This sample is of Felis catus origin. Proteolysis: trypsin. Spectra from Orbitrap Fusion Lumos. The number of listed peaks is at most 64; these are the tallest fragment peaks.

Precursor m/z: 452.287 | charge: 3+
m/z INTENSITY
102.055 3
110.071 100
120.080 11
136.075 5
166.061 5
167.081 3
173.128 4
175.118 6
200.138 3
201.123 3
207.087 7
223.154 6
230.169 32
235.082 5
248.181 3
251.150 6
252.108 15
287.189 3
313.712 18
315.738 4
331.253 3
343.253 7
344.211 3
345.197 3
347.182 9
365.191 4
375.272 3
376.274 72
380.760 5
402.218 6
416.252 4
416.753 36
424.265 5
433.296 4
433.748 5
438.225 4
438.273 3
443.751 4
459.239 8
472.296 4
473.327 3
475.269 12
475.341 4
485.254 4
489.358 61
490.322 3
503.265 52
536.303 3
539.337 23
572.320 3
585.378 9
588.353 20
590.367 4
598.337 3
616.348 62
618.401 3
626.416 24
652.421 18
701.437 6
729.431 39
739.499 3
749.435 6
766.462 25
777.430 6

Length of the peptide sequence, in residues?
Its length is 8 residues.

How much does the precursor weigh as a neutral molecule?
It is 1353.839 Da, since (m/z − 1.00728) × 3 gives that value.

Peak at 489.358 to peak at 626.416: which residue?
The gap amounts to 137.058; the matching residue is histidine (H) at residue mass 137.059.

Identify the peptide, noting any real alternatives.
(+229.16)-DGTIIHLK(+229.16)
Certainty: 99%

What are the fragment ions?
{"376.274": "y1+", "489.358": "y2+", "626.416": "y3+", "313.712": "y3++", "739.499": "y4+", "345.197": "b1+", "402.218": "b2+", "503.265": "b3+", "616.348": "b4+", "729.431": "b5+", "433.748": "b6++", "485.254": "b3-H2O+", "598.337": "b4-H2O+", "475.269": "a3+", "588.353": "a4+", "701.437": "a5+", "223.154": "int. IH-CO", "251.150": "int. IH", "110.071": "imm(H)", "230.169": "whole tag"}

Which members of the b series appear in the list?
b1, b2, b3, b4, b5 and b6.

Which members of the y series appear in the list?
y1, y2, y3 and y4.